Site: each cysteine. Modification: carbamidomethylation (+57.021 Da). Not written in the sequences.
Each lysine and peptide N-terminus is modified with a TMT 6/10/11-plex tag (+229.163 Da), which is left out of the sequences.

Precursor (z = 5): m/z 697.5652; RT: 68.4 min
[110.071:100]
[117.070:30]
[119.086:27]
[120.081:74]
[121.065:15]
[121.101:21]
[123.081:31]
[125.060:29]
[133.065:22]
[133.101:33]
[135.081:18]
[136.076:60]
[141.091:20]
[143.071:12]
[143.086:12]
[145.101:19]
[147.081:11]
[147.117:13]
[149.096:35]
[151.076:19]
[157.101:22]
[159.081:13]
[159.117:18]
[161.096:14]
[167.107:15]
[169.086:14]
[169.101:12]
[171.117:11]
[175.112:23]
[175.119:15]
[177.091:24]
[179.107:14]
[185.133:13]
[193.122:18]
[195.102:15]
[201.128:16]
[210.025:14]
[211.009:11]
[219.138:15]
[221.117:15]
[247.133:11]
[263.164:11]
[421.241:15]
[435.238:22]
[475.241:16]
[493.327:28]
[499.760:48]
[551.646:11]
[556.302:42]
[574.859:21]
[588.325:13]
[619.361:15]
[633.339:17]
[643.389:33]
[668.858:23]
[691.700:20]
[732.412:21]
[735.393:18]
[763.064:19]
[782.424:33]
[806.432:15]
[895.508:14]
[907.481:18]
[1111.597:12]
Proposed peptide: SGTIGSHELPGAFEAAGFHLNEHLYSMIIR
Conf.: fairly high, 90%
PTMs: only the fixed ones; Monoisotopic mass: 3482.7608 Da; Explained intensity: 35%; Protein match: Calpain small subunit 1 (Capns1, O88456); Location: 186-215; Organism: Mus musculus; Measured neutral mass: 3482.790 Da; Residues whose order the peaks leave open: S1-S6, P10-G11, F13-H23, S26-I29
Marked peaks:
* 110.07 = H immonium
* 120.08 = F immonium
* 136.08 = Y immonium
* 175.12 = y1
* 435.24 = b7++
* 499.76 = b8++
* 556.30 = b9++
* 619.36 = y5
* 633.34 = b11++
* 668.86 = b12++
* 732.41 = b6
* 782.42 = y6
* 895.51 = y7
* 1111.60 = b9

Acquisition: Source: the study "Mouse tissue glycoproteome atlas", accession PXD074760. Organism of origin: Mus musculus. Conditions of this sample: strain: C57BL/6N; material: small intestine; extract: glycopeptide enriched (ZIC-HILIC); sex: 5 male and 5 female mice plus pooled reference in one TMT set. Digested with trypsin. Instrument: Orbitrap Exploris 240, HCD.